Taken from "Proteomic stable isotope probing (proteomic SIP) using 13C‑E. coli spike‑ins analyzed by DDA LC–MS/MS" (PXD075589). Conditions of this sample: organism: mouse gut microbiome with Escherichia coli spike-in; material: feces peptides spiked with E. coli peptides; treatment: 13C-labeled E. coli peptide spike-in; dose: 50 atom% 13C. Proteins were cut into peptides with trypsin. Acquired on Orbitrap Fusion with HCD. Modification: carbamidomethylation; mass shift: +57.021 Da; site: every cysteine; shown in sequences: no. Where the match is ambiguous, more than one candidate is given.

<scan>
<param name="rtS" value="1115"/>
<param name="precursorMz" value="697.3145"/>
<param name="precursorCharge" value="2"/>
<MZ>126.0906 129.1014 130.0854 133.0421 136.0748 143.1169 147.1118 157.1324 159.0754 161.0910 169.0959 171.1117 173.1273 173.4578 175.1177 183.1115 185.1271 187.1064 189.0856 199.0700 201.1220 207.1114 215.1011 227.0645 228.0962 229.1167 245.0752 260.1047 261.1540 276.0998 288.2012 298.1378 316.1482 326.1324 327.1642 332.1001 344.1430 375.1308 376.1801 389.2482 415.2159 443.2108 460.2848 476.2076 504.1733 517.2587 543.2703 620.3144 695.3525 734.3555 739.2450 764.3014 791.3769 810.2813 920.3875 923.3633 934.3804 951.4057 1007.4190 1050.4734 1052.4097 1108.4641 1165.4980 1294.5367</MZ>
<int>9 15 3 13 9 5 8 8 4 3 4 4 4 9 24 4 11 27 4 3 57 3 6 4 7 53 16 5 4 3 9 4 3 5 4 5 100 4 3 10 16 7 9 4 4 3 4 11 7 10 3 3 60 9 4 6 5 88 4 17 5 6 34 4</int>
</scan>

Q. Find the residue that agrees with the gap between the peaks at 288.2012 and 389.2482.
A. Between the peaks lies a gap of 101.0470, matching threonine (T), for which the residue mass is 101.0477.

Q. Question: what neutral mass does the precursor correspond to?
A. By the relation M = (m/z − 1.00728) × 2, M is 1392.614 Da.

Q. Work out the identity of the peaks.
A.
175.1177 → y1+
288.2012 → y2+
389.2482 → y3+
460.2848 → y4+
620.3144 → y5+
734.3555 → y6+
791.3769 → y7+
951.4057 → y8+
476.2076 → y8++
1050.4734 → y9+
1165.4980 → y10+
1294.5367 → y11+
229.1167 → b2+
344.1430 → b3+
443.2108 → b4+
934.3804 → y8-NH3+
326.1324 → b3-H2O+
201.1220 → a2+
316.1482 → a3+
415.2159 → a4+
187.1064 → DV-CO internal
215.1011 → DV internal
227.0645 → ED-H2O internal
245.0752 → ED internal
260.1047 → VC internal
332.1001 → CGN internal
375.1308 → DVC internal
504.1733 → EDVC internal
133.0421 → C(cam) immonium

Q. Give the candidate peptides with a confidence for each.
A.
1. VEDVCGNCATLR (confidence 0.99)

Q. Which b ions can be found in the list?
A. b2, b3 and b4.

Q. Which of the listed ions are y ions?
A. y1, y2, y3, y4, y5, y6, y7, y8, y9, y10 and y11.

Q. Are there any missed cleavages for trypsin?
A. None.

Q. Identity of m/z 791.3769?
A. Identity of m/z 791.3769: y7+ - the last 7 residues (GNCATLR), charge 1+.